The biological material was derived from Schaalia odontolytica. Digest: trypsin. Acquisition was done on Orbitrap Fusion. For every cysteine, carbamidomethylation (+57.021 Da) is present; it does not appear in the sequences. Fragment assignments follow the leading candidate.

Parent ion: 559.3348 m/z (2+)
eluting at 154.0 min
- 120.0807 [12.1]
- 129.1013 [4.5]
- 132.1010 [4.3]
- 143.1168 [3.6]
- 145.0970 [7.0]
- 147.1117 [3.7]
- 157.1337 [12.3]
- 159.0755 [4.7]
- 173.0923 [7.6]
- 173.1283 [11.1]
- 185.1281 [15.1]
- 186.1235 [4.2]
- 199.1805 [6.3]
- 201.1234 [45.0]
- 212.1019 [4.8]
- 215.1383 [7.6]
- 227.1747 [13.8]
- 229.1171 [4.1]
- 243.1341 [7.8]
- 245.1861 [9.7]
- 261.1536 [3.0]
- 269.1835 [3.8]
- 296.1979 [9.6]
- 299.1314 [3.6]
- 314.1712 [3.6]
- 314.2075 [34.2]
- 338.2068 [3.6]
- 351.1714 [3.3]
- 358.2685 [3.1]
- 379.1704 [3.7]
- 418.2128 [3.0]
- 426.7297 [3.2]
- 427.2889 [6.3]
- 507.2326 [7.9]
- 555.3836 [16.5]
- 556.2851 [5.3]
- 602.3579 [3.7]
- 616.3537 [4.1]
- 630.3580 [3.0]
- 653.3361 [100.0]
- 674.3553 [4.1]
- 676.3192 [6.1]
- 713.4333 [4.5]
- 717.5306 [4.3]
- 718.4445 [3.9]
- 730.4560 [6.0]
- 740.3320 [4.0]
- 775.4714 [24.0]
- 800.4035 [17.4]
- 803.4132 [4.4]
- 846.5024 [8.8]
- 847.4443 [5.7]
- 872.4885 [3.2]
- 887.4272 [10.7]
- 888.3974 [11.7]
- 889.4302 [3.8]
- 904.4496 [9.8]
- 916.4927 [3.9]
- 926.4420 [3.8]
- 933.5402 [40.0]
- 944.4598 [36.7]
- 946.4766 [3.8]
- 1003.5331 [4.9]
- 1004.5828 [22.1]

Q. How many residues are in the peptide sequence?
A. 11 amino acid residues.

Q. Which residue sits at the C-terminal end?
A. Lysine, symbol K.

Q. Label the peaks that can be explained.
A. 129.1013 y1-H2O | 147.1117 y1 | 157.1337 a2 | 185.1281 b2 | 296.1979 internal PVV | 555.3836 y5 | 718.4445 y6 | 775.4714 y7 | 846.5024 y8 | 933.5402 y9 | 1004.5828 y10

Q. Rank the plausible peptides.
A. IASAGYPVVLK (confident)

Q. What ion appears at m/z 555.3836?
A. That's y5 at m/z 555.3836, in other words the last 5 residues (PVVLK), charge 1+.

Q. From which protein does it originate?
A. biotin carboxylase (FOC40_07055, A0A857AAY4), residues 150 to 160 (other genes whose proteins hold it: 2).